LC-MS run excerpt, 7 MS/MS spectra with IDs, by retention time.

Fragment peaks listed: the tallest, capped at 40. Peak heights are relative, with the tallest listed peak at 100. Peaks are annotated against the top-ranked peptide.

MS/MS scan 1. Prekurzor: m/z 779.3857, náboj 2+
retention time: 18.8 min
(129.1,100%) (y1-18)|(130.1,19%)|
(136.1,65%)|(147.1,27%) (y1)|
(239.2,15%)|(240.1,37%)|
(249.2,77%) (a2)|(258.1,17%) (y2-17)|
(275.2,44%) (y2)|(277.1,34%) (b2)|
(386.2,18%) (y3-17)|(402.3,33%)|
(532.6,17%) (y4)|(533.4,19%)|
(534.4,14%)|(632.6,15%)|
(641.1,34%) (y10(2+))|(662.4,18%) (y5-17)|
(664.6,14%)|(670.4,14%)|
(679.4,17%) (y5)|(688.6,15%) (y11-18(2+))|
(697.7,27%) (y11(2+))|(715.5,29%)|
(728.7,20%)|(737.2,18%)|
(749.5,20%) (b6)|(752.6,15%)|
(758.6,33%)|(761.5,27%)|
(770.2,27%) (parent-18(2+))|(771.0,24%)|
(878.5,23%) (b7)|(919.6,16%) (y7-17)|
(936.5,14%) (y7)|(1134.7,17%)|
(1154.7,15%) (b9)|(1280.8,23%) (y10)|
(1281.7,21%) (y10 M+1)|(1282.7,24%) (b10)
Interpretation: YLSEKQEFEQKQ isolated at M+1 - near certain

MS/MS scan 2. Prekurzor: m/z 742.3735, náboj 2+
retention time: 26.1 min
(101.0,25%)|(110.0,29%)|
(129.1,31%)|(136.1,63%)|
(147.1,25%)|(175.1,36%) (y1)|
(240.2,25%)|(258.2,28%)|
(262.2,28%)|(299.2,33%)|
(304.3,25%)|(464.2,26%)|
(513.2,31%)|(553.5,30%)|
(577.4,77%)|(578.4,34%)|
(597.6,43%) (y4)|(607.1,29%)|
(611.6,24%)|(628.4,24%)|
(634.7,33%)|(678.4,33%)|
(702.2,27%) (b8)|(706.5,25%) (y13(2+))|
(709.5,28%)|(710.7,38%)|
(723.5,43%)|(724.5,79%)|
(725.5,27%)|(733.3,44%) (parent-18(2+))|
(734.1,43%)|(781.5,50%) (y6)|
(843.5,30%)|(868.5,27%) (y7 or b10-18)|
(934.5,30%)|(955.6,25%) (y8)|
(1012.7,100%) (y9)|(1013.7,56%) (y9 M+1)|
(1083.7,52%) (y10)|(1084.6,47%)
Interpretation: AAEQAGSSPSFFKR isolated at M+1 - near certain

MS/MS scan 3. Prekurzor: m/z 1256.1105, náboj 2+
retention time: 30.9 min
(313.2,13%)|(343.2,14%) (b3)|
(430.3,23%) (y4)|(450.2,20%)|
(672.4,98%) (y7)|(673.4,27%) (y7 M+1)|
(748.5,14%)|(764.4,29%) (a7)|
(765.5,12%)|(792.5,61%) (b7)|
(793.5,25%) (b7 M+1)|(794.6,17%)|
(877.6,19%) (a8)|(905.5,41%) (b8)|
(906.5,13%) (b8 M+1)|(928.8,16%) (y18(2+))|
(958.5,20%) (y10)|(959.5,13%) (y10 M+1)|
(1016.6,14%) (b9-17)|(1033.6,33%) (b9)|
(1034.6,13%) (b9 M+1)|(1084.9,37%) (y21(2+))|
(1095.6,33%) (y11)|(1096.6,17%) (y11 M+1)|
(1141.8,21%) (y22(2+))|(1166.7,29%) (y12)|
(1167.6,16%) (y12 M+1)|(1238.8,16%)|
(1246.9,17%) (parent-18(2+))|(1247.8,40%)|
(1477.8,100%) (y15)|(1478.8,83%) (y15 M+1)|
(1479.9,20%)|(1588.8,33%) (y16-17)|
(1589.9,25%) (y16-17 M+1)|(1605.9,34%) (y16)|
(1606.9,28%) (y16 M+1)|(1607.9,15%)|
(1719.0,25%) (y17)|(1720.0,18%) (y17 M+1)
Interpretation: VENPTNHIQPTLAHNGDAGNPASR isolated at M+1 - very likely

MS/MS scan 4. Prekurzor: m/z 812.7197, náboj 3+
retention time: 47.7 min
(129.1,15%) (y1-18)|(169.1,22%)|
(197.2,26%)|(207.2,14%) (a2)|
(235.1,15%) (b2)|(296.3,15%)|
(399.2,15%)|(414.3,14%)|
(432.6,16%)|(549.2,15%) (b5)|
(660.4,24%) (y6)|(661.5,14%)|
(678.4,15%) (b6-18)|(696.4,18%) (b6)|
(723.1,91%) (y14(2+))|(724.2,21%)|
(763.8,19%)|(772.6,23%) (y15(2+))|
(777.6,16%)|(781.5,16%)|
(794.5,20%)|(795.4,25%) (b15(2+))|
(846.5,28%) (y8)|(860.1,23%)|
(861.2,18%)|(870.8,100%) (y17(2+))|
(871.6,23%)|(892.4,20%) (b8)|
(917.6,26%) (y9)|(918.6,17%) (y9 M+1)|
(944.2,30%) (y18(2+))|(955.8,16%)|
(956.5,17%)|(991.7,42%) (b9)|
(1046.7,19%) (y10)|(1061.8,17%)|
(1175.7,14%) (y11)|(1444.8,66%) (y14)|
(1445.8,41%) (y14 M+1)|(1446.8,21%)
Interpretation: FSGQEM[Oxidation]PVVPTAEEAADQAGKEK isolated at M+1 - very likely

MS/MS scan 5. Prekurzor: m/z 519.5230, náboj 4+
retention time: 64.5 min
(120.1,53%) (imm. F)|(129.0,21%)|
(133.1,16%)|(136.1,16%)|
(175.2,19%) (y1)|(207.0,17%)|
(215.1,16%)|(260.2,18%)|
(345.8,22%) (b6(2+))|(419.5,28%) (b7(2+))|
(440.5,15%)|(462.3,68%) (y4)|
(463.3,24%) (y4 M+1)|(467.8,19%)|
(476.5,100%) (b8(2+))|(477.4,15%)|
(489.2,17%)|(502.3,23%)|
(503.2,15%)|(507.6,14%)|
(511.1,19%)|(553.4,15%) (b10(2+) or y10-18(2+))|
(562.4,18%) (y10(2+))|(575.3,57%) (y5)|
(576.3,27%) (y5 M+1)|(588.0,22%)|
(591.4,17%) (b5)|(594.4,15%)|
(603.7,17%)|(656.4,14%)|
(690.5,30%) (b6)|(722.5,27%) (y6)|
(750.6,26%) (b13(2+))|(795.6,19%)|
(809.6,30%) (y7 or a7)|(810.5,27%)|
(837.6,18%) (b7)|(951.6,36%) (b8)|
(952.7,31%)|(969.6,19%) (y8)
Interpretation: RPHSIVFNPGC[Carbamidomethyl]SFLSVTR isolated at M+1 - near certain

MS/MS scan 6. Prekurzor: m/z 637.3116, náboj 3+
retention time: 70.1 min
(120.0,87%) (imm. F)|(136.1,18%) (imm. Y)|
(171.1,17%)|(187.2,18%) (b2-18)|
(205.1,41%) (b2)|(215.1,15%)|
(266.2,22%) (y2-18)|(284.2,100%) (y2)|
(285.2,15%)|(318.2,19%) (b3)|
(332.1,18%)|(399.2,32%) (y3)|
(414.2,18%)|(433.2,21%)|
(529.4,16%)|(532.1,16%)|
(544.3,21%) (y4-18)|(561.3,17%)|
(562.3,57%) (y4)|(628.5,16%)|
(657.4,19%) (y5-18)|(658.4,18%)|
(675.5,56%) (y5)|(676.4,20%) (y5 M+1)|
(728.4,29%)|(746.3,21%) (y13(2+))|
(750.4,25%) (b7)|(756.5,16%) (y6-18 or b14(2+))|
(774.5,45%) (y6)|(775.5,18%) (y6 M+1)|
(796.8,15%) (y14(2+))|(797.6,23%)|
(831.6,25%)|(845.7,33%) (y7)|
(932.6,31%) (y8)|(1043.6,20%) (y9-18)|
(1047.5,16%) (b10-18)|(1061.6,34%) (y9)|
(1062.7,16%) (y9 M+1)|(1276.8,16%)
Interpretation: FGLTSEDVESAVIYN[Deamidated]HK - near certain

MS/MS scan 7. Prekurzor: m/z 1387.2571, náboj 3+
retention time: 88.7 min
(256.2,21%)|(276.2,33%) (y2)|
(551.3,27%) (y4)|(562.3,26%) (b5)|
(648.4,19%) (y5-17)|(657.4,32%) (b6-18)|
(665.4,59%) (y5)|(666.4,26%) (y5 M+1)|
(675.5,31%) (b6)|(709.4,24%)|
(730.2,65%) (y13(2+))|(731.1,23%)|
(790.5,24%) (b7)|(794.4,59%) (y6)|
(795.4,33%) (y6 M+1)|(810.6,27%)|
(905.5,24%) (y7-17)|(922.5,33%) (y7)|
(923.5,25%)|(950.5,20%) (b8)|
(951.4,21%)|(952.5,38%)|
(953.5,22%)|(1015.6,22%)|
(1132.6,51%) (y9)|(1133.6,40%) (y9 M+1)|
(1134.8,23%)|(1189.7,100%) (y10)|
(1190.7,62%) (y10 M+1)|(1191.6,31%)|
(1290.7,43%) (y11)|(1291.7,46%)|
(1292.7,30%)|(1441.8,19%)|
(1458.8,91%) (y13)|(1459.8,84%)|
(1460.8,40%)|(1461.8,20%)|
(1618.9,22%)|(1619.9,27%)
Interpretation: DPTFTLDC[Carbamidomethyl]SSDGIM[Oxidation]QPASFTTSYC[Carbamidomethyl]PATGPLQENC[Carbamidomethyl]DEK isolated at M+3 - very likely

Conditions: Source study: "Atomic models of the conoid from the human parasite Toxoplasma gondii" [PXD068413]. Organism: Toxoplasma gondii. Cleavage enzyme: trypsin. Spectrometer: Orbitrap Eclipse. Fragment masses are of low resolution, good to about 0.5 m/z.